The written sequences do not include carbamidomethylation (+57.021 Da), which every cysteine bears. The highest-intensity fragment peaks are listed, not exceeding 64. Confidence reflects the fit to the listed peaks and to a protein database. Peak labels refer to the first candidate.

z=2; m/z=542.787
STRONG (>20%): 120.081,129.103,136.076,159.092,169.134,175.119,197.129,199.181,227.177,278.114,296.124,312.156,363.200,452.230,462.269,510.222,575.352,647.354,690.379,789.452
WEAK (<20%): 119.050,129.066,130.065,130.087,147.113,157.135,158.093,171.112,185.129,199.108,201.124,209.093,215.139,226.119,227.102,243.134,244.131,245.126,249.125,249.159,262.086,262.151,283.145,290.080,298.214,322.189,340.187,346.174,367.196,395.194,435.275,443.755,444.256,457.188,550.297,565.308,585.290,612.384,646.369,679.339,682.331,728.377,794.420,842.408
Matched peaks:
690.379,y6
312.156,int PVD
462.269,y4
575.352,y5
175.119,y1
363.200,y3
510.222,b5
296.124,b3
789.452,y7
278.114,b3-H2O
367.196,a4
395.194,b4
262.151,y2
158.093,y1-NH3
245.126,y2-NH3
346.174,y3-NH3
444.256,y4-H2O
443.755,y8^2+
Interpretation: (pyro)-QSPVDIVTSR, probability 99%
Monoisotopic mass: 1083.5560 Da | Share of listed intensity explained: 42% | Bonds covered: 8 of 9 | Organism: Bombyx mori | Observed mass: 1083.559 Da | Residues whose order the peaks leave open: Q1-S2

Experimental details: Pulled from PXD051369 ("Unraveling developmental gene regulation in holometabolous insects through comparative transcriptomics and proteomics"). Sampled organism(s): Bombyx mori. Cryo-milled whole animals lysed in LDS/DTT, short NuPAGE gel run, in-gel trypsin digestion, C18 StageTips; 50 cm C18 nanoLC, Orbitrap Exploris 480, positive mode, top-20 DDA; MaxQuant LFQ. The sample: material: whole animal; time: pupa, day 3 post-pupation; stage: pupa. Peptides were produced with trypsin as the protease. Fragmentation by HCD; spectra measured on Orbitrap Exploris 480.